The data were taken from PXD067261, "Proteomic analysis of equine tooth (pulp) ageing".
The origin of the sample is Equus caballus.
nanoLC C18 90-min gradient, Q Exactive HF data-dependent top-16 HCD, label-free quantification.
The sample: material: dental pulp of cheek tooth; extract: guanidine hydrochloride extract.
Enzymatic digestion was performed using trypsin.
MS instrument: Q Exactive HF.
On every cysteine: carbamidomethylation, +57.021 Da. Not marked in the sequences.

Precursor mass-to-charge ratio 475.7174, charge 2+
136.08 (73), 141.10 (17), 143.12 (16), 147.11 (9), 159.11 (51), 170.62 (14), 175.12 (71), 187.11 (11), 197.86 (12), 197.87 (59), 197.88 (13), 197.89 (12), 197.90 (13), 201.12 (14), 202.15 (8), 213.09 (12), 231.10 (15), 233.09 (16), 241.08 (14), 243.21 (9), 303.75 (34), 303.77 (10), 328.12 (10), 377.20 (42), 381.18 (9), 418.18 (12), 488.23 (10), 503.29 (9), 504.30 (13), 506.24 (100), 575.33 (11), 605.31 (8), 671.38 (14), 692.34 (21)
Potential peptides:
- EESVEAMR: 99%
Mass error: +2.9 ppm
Intensity explained: 38%
Bonds covered: 5 of 7
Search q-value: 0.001
Organism: Equus caballus
Precursor neutral mass: 949.420 Da
Order not shown by the fragments: A6-M7
Fragment annotation: y1 = 175.12 | y3 = 377.20 | y4 = 506.24 | y5 = 605.31 | y6 = 692.34 | y4-H2O = 488.23 | b2-H2O = 241.08 | b3-H2O = 328.12 | a2 = 231.10